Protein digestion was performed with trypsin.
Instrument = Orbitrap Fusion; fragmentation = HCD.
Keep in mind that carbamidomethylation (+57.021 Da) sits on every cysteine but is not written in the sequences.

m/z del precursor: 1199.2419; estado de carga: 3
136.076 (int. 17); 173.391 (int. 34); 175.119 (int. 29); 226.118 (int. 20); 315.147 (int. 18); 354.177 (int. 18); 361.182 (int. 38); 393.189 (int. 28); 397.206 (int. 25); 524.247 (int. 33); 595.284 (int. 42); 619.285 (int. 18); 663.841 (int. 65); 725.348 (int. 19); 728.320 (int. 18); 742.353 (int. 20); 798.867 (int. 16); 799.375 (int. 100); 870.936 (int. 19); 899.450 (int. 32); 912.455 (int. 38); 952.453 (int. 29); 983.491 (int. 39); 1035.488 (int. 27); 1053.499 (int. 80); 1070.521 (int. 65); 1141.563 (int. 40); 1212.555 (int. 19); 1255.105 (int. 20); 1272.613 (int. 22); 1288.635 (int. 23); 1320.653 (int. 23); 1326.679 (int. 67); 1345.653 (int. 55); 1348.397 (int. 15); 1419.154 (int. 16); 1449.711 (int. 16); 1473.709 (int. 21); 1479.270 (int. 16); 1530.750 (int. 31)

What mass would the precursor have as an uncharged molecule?
The neutral mass is 3594.704 Da, from (m/z − 1.00728) × 3.

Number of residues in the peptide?
Number of residues: 35.

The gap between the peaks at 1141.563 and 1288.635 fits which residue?
The step is 147.072; phenylalanine (F) has residue mass 147.068 and matches it.

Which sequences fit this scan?
TPGHPEYGLTPGIEM[Oxidation]TTGPLGQGFASAIGFAYGER
How sure: 99%
Alternatives: none in contention

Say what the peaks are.
175.119,y(1)
361.182,y(3)
524.247,y(4)
595.284,y(5)
742.353,y(6)
799.375,y(7)
912.455,y(8)
983.491,y(9)
1070.521,y(10)
1141.563,y(11)
1288.635,y(12)
1345.653,y(13)
1473.709,y(14)
1530.750,y(15)
870.936,y(17)++
899.450,y(18)++
393.189,b(4)
619.285,b(6)
952.453,b(9)
1053.499,b(10)
1320.653,b(13)
1449.711,b(14)
725.348,b(14)++
798.867,b(15)++
1035.488,b(10)-H2O
1255.105,b(25)-NH3++
397.206,int PGIE
136.076,imm. Y

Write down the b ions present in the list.
b4, b6, b9, b10, b13, b14 and b15.

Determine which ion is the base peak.
The ion at m/z 799.375 is y(7), corresponding to the last 7 residues (GFAYGER), charge 1+.

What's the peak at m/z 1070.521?
Ion: y(10). m/z: 1070.521. Corresponds to the last 10 residues (SAIGFAYGER), charge 1+.

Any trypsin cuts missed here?
Missed sites: 0.